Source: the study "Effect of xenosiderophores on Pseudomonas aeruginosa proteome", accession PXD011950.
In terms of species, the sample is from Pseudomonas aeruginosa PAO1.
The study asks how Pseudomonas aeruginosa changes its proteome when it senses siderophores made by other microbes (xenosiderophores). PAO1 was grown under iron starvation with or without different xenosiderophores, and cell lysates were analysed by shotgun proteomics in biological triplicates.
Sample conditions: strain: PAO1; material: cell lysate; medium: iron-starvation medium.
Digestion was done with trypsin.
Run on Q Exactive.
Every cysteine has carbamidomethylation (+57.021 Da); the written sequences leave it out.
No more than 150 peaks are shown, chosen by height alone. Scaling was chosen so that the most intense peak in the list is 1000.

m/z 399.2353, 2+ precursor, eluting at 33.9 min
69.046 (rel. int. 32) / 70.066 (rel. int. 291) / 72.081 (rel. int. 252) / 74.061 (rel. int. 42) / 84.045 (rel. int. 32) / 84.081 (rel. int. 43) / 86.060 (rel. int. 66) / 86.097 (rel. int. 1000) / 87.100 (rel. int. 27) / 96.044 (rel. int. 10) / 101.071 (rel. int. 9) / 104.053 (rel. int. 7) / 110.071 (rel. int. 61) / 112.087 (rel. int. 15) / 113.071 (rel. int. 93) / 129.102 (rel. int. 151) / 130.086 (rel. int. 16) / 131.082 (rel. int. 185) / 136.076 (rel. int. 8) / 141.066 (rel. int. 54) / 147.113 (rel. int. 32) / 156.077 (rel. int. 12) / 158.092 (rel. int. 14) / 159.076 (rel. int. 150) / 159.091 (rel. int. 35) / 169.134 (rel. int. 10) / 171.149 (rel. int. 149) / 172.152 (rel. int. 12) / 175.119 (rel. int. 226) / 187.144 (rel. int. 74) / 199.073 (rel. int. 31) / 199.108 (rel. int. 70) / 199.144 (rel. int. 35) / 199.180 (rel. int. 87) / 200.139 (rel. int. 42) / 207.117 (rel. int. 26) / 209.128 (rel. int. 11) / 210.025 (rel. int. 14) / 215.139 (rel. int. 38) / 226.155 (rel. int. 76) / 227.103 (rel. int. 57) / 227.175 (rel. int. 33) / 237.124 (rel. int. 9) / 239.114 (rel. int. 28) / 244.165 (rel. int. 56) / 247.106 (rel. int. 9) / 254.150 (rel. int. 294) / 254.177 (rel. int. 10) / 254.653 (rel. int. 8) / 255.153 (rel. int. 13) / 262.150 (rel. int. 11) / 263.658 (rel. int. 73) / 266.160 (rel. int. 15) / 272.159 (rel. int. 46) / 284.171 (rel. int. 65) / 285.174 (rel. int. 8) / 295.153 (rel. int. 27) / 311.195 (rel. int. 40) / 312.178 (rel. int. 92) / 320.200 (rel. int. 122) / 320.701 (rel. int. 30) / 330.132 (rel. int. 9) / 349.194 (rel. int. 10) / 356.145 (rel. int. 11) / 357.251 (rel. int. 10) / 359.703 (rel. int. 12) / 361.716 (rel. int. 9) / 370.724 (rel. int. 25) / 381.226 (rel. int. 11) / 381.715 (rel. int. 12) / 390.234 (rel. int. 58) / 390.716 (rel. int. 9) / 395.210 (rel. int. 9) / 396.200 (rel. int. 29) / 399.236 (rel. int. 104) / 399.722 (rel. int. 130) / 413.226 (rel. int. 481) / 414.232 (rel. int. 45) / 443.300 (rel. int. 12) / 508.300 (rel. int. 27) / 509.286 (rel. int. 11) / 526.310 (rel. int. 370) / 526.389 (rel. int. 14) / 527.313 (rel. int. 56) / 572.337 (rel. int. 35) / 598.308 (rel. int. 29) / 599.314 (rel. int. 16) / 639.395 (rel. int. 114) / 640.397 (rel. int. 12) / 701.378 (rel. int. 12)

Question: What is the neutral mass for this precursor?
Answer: M = (m/z − 1.00728) × 2 = 796.456 Da.

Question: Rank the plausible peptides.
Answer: GTLLTHR
Assignment confidence: 99%

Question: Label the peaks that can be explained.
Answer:
imm T: 74.061
imm L/I: 86.097
imm L/I isotope: 87.100
imm H: 110.071
imm R-NH3: 112.087
a2+: 131.082
b2-H2O+: 141.066
y1-NH3+: 158.092
b2+: 159.076
y1+: 175.119
TL-CO internal: 187.144
LL-CO internal: 199.180
TL internal: 215.139
LL internal: 227.175
TH internal: 239.114
a3+: 244.165
b3-H2O+: 254.150
b3-H2O+ isotope: 255.153
y4++: 263.658
b3+: 272.159
y2-NH3+: 295.153
y5-H2O++: 311.195
y2+: 312.178
y5++: 320.200
y5++ isotope: 320.701
y6-H2O++: 361.716
y6++: 370.724
parent-H2O++: 390.234
y3-NH3+: 396.200
parent++: 399.236
y3+: 413.226
y3+ isotope: 414.232
y4-H2O+: 508.300
y4-NH3+: 509.286
y4+: 526.310
y4+ isotope: 527.313
y5+: 639.395
y5+ isotope: 640.397